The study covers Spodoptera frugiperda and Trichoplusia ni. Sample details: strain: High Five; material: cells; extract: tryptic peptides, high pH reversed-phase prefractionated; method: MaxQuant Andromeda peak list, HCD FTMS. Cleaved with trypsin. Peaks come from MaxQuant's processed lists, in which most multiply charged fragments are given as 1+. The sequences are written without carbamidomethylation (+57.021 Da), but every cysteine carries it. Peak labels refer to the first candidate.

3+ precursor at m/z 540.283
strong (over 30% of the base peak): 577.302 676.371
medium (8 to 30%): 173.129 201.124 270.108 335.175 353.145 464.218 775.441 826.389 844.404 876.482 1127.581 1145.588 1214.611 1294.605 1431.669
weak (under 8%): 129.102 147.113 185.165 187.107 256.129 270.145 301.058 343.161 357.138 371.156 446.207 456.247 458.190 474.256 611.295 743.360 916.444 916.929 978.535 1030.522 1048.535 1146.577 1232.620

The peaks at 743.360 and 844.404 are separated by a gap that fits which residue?
The difference is 101.044, which corresponds to threonine (T), residue mass 101.048.

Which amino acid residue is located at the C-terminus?
Residue: lysine (K).

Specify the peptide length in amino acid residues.
Residues: 16.

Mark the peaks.
ion	m/z
y1 +K	147.113
y3 +GM	335.175
y4 +E	464.218
y5 +I	577.302
y6 +V	676.371
y7 +V	775.441
y8 +T	876.482
y10 +GD	1048.535
y11 +P	1145.588
y12 +S	1232.620
b2 +LS	201.124
b5 +SVS	474.256
b8 +PGD	743.360
b9 +T	844.404
y1-H2O	129.102
y4-H2O	446.207
y10-H2O	1030.522
y11-H2O	1127.581
y12-H2O	1214.611
b3-H2O	270.145
b5-H2O	456.247
b9-H2O	826.389
a2	173.129
internal-SV	187.107
internal-PGD	270.108
internal-PGDT	371.156

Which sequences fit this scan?
1. LSSVSPGDTVVIEGMK (99%)